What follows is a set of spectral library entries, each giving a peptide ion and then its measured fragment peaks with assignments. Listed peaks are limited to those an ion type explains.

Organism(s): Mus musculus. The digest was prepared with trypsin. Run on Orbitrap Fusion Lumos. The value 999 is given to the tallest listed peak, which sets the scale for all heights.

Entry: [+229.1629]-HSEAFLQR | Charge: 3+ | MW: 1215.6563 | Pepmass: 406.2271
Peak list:
120.081 687 <F immonium>
158.093 102 <y1-NH3>
175.119 556 <y1>
184.119 260 <b1 2+>
218.629 118 <b2-H2O 2+>
227.635 124 <b2 2+>
230.171 999 <intact tag>
242.150 71 <int. LQ>
286.152 184 <y2-NH3>
292.156 68 <b3 2+>
303.178 177 <y2>
339.235 190 <a1>
367.230 484 <b1>
416.262 255 <y3>
436.251 92 <b2-H2O>
454.262 196 <b2>
555.310 87 <a3>
563.331 157 <y4>
583.305 188 <b3>
634.368 121 <y5>
654.342 69 <b4>
How sure: 0.99